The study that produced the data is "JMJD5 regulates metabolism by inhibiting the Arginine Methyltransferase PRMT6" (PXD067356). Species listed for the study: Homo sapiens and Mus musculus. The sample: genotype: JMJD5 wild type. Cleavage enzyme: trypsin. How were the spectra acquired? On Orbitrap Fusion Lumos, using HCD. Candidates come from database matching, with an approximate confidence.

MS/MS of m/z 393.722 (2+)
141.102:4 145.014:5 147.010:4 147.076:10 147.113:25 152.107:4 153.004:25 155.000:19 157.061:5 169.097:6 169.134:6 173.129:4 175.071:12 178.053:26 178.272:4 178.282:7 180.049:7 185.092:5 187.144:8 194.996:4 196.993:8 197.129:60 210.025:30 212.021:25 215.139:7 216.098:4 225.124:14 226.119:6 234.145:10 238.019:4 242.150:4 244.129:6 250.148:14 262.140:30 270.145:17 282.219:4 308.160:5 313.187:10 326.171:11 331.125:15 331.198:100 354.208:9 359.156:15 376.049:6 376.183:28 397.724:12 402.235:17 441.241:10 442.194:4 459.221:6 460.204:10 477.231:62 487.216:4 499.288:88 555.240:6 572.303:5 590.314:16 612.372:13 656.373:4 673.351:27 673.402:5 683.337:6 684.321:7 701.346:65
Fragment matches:
m/z 147.113: y1 +K
m/z 234.145: y2 +S
m/z 331.198: y3 +P
m/z 402.235: y4 +A
m/z 499.288: y5 +P
m/z 250.148: y5²⁺
m/z 612.372: y6 +L
m/z 175.071: b2 +SS
m/z 313.187: y3-H2O
m/z 157.061: b2-H2O
m/z 270.145: b3-H2O
m/z 147.076: a2
Likeliest peptide: SSLPAPSK
Chance of being right: 0.99
Protein: AF4/FMR2 family member 1 (AFF1, P51825) | Protein's organism: Homo sapiens | Measured neutral mass: 785.429 Da | Order taken from the database: none